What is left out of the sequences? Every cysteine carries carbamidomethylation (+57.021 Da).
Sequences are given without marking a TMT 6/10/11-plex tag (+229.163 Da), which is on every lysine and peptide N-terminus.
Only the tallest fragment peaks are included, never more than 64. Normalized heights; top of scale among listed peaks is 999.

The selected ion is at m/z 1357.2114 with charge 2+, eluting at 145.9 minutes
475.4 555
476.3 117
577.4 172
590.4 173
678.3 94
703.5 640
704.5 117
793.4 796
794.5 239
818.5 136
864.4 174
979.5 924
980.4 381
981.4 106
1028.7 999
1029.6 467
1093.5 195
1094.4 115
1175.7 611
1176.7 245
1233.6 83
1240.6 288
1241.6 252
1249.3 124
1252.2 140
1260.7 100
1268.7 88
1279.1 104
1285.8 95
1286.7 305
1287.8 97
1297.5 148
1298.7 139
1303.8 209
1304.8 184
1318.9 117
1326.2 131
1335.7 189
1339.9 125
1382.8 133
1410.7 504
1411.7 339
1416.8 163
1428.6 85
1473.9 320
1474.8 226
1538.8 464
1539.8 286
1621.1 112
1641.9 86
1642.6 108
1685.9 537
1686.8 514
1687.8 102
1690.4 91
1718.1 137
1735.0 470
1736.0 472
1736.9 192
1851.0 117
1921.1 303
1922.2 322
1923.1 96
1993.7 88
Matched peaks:
475.4  y2
590.4  y3
703.5  y4
818.5  y5
1028.7  y7
1175.7  y8
1303.8  y9
1416.8  y10
1473.9  y11
1621.1  y12
1735.0  y13
1921.1  y15
577.4  b3
678.3  b4
793.4  b5
864.4  b6
979.5  b7
1093.5  b8
1240.6  b9
1410.7  b11
1538.8  b12
1685.9  b13
1285.8  y9-18
1286.7  y9-17
1718.1  y13-17
476.3  y2 M+1
704.5  y4 M+1
794.5  b5 M+1
980.4  b7 M+1
1029.6  y7 M+1
1094.4  b8 M+1
1176.7  y8 M+1
1241.6  b9 M+1
1287.8  y9-17 M+1
1304.8  y9 M+1
1411.7  b11 M+1
1474.8  y11 M+1
1539.8  b12 M+1
1686.8  b13 M+1
1736.0  y13 M+1
1922.2  y15 M+1
ID: EAFTDADNFGIQFPLDLDVK 99%
Calculated monoisotopic mass: 2712.4052 Da
Mass error: +1.1 ppm
Explained intensity: 84%
Bond coverage: 15 of 19
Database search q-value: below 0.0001
Residues whose order the peaks leave open: E1-F3, P14-L15, V19-K20

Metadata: Organism: Homo sapiens. For digestion, trypsin was used. The measurements used Orbitrap Fusion as the mass spectrometer and CID for fragmentation. Fragments were measured at unit resolution, so match them within 0.5 m/z.